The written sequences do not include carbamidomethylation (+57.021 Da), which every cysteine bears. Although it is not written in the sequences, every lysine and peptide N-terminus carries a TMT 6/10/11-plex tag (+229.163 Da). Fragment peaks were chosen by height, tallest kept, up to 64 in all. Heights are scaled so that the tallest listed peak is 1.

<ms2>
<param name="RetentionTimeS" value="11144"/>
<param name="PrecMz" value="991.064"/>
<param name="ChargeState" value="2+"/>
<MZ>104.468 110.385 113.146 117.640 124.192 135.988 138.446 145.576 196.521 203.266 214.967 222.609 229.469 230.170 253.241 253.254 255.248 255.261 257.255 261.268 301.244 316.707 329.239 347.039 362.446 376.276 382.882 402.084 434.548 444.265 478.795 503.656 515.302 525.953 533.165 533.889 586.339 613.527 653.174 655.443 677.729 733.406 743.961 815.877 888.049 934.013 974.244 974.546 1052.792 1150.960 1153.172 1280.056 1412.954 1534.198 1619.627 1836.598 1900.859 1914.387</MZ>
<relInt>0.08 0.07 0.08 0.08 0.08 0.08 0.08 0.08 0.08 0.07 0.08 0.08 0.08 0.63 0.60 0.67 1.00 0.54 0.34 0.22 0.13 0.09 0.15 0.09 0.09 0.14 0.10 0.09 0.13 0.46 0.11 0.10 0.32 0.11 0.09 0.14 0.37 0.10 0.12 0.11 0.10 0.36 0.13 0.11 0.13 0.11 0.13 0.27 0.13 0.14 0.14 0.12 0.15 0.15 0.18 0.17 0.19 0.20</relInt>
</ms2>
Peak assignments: [(230.170, "cleaved tag"), (301.244, "a1"), (329.239, "b1"), (376.276, "y1"), (444.265, "b2"), (515.302, "b3"), (586.339, "b4"), (733.406, "b5"), (974.546, "b7")]
Best candidate: VDAAFLQFIEQGGK, confident
Mods: only the fixed ones
Chemical formula: C86[13C]8H147N19[15N]2O25
Protein match: Biotin--protein ligase (MGAL_10B013403, A0A8B6EU44)
Protein's organism: Mytilus galloprovincialis
Observed mass: 1980.113 Da
Order taken from the database: L6-Q7, F8-G13

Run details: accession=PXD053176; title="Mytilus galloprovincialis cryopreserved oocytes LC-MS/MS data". Species sampled: Mytilus galloprovincialis. Digestion was done with trypsin. The mass spectrometer was LTQ Orbitrap Elite.